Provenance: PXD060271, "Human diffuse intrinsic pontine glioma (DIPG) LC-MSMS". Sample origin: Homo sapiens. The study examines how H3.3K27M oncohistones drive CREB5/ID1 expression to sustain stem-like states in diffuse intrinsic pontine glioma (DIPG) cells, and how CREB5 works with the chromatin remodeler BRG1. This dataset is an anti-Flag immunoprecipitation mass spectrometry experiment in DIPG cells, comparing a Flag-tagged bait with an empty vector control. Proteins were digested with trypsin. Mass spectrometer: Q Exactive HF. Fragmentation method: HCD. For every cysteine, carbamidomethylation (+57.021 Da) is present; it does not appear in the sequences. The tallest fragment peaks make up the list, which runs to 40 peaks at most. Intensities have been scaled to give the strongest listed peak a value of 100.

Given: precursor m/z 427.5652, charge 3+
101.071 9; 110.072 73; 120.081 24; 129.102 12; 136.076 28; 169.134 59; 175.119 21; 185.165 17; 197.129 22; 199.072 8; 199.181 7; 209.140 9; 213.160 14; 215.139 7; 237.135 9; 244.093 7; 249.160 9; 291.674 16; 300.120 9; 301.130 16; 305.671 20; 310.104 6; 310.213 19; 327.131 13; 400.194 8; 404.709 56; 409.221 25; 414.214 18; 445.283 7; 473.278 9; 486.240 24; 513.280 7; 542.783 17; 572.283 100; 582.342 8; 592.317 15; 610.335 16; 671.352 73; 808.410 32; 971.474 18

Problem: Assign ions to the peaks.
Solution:
175.119 → y(1) +R
409.221 → y(3) +SF
572.283 → y(4) +Y
671.352 → y(5) +V
808.410 → y(6) +H
404.709 → y(6)^2+
971.474 → y(7) +Y
486.240 → y(7)^2+
542.783 → y(8)^2+ +L
592.317 → y(9)^2+ +V
197.129 → b(2) +PV
310.213 → b(3) +L
473.278 → b(4) +Y
610.335 → b(5) +H
305.671 → b(5)^2+
169.134 → a(2)
445.283 → a(4)
582.342 → a(5)
185.165 → internal-VL-CO
209.140 → internal-HV-CO
213.160 → internal-VL
237.135 → internal-HV
301.130 → internal-YH
414.214 → internal-LYH
513.280 → internal-VLYH
110.072 → H immonium
120.081 → F immonium
136.076 → Y immonium

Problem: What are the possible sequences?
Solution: PVLYHVYSFR, probability 99%